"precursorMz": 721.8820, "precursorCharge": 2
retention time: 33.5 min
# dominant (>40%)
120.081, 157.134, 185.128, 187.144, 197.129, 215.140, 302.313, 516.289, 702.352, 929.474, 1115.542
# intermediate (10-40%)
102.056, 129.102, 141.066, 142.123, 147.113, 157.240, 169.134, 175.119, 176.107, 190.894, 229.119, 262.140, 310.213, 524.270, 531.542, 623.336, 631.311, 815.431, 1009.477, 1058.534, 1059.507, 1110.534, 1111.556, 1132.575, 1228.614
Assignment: LTLGENLADNGGLR
Posterior probability: 0.99
Modifications: none
Chemical formula: C60H103N19O22
Theoretical neutral mass: 1441.7525 Da
Error: -2.1 ppm
Explained intensity: 59%
Cleavages seen: 9 of 13
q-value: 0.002
Precursor neutral mass: 1441.749 Da
Ions assigned: imm(E) at 102.056, int. LA-CO at 157.134, y1+ at 175.119, int. LA at 185.128, a2+ at 187.144, b2-H2O+ at 197.129, b2+ at 215.140, b3-H2O+ at 310.213, y5+ at 516.289, y6+ at 631.311, y7+ at 702.352, y8+ at 815.431, y9+ at 929.474, y10+ at 1058.534, y11+ at 1115.542, y12+ at 1228.614

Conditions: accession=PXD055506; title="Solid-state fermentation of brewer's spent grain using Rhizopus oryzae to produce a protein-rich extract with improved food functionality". The study covers Hordeum vulgare and Rhizopus arrhizus. Peptides were produced with trypsin as the protease. Run on Q Exactive HF, fragmented with HCD.